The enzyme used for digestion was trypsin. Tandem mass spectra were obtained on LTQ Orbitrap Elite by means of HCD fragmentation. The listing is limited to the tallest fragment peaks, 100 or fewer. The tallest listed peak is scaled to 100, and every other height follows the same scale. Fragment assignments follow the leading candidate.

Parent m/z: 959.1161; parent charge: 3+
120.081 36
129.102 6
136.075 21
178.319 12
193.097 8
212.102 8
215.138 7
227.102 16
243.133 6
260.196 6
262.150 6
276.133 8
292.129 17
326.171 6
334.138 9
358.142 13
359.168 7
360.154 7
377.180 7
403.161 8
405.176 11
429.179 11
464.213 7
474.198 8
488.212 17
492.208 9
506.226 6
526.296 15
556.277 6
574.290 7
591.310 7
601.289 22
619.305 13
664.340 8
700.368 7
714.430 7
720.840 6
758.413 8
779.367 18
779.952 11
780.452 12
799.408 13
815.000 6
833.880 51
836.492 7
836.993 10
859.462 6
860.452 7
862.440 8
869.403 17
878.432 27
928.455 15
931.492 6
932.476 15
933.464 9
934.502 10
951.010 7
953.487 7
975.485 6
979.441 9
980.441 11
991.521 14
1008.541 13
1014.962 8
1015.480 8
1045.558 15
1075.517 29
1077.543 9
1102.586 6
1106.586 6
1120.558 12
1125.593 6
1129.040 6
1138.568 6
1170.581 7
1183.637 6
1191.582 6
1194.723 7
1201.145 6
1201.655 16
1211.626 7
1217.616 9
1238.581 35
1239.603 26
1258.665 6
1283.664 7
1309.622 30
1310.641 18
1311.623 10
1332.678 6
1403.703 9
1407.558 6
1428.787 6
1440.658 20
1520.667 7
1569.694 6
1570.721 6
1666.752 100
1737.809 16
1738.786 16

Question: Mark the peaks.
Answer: y2 = 260.20, y4 = 526.30, y6 = 799.41, y7 = 928.46, y8 = 1075.52, y9 = 1238.58, y10 = 1309.62, y11 = 1440.66, y11^2+ = 720.84, y12 = 1569.69, y13 = 1666.75, y13^2+ = 833.88, y14 = 1737.81, y14^2+ = 869.40, y16^2+ = 979.44, y17^2+ = 1014.96, b3 = 276.13, b4 = 405.18, b5 = 506.23, b6 = 619.31, b10 = 975.49, y1-H2O = 129.10, b5-H2O = 488.21, b6-H2O = 601.29, b7-H2O = 700.37, b12-H2O = 1191.58, a4 = 377.18, a6 = 591.31, internal-TL = 215.14, internal-PE = 227.10, internal-EL = 243.13, internal-AGY = 292.13, internal-GFE = 334.14, internal-PEM = 358.14, internal-EC[Carbamidomethyl]L = 403.16, internal-APEM = 429.18, F immonium = 120.08, Y immonium = 136.08

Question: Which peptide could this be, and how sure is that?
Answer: AGFETLVEAGYAPEMAYFEC[Carbamidomethyl]LHELK 0.99

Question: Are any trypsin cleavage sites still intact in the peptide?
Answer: Missed cleavages: none.

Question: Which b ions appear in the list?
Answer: b3, b4, b5, b6 and b10.